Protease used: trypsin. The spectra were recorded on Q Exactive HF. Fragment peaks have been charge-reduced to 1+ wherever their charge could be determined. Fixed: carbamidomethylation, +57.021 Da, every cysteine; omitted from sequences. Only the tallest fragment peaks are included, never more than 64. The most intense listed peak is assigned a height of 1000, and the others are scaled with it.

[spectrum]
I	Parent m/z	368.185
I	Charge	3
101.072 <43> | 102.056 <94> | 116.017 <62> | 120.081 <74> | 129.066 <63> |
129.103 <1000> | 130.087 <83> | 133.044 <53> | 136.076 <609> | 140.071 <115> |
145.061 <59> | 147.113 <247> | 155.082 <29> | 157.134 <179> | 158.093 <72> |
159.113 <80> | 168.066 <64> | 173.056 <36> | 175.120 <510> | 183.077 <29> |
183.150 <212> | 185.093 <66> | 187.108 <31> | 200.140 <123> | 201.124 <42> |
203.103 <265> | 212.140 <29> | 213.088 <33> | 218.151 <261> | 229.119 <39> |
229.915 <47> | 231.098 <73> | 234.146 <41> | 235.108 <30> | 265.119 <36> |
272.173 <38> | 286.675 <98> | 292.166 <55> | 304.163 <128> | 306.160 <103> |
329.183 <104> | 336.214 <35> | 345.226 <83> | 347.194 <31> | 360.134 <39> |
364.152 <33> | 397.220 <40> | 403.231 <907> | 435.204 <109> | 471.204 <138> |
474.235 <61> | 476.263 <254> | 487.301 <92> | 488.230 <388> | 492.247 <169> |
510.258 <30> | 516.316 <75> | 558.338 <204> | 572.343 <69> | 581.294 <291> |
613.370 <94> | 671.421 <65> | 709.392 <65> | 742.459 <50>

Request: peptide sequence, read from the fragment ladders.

The uncharged mass of the precursor at m/z 368.185 (3+) is 1101.533 Da.

y series, read from the C-terminus, beginning at water plus a proton (19.018):
y1 147.113: +128.095 = K
y2 218.151: +71.038 = A
y3 347.194: +129.043 = E
y4 510.258: +163.064 = Y
y5 581.294: +71.036 = A
y6 709.392: +128.098 = K
Last y ion to whole peptide (MH+): 393.15 = residues not identified by this step

Result: {393.15}KAYEAK, incomplete where a mass is shown.

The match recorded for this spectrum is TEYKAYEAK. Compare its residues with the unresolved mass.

393.15 Da is TEY, whose residues add up to 393.154.
Total: 1101.534 Da calculated, 1101.533 Da from the precursor.

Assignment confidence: very high
Fragment annotation: y1 +K at 147.11; y2 +A at 218.15; y3 +E at 347.19; y4 +Y at 510.26; y5 +A at 581.29; y6 +K at 709.39; b2 +TE at 231.10; y1-H2O at 129.10; y1-NH3 at 130.09; y2-H2O at 200.14; y2-NH3 at 201.12; y3-H2O at 329.18; y4-H2O at 492.25; b2-H2O at 213.09; a2 at 203.10; int AYE at 364.15; immonium E at 102.06; immonium Y at 136.08